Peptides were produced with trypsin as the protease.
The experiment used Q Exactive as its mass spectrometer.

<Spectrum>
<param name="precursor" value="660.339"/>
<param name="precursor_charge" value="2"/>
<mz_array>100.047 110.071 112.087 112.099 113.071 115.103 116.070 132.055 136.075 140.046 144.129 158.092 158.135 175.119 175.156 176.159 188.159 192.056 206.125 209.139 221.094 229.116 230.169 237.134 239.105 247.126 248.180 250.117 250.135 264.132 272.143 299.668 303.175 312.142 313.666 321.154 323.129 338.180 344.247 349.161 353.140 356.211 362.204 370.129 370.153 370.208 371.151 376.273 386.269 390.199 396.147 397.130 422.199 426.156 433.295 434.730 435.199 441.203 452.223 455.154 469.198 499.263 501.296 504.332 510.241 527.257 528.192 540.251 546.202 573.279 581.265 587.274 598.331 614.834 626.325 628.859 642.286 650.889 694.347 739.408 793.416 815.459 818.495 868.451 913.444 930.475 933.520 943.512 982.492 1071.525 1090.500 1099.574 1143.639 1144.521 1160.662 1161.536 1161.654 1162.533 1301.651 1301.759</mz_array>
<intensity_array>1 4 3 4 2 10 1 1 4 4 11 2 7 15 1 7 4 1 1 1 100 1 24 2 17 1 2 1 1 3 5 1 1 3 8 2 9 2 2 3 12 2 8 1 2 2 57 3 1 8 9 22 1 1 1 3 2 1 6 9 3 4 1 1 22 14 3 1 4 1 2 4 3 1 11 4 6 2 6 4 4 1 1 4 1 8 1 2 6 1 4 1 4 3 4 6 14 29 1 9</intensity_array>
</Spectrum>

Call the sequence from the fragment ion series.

The 2+ precursor ion, m/z 660.339, has neutral mass 1318.663 Da.

y ions in order from the C-terminus, measured from water plus a proton (19.018):
y1 175.119: +156.101 = R
y2 338.180: +163.061 = Y
y3 452.223: +114.043 = N
y4 581.265: +129.042 = E
y5 694.347: +113.082 = L/I
y6 793.416: +99.069 = V
y7 930.475: +137.059 = H
From the last y ion up to MH+: 389.20 = C(+57.02) with the terminal +229.16

b ions: N-terminus first, starting mass one proton (1.007):
b1 390.199: +389.192 = C(+57.02) with the terminal +229.16
b2 527.257: +137.058 = H
b3 626.325: +99.068 = V
b4 739.408: +113.083 = L/I
b5 868.451: +129.043 = E
b6 982.492: +114.041 = N
From: last b ion; to: whole peptide (MH+ - H2O); difference: 319.17 = a mass that would fit R + Y

(tmt)-C(cam)HVIENYR is the matched peptide, and its calculated mass is 1318.665 Da. The mass differences alone cannot distinguish L from I.

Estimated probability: 0.99
Fragment ions: 175.12 -> y1+ | 338.18 -> y2+ | 452.22 -> y3+ | 581.27 -> y4+ | 694.35 -> y5+ | 793.42 -> y6+ | 930.48 -> y7+ | 390.20 -> b1+ | 527.26 -> b2+ | 626.33 -> b3+ | 739.41 -> b4+ | 370.21 -> b4++ | 868.45 -> b5+ | 434.73 -> b5++ | 982.49 -> b6+ | 573.28 -> b7++ | 158.09 -> y1-NH3+ | 321.15 -> y2-NH3+ | 435.20 -> y3-NH3+ | 913.44 -> y7-NH3+ | 362.20 -> a1+ | 499.26 -> a2+ | 598.33 -> a3+ | 110.07 -> imm H | 112.09 -> imm R-NH3 | 136.08 -> imm Y | 230.17 -> cleaved tag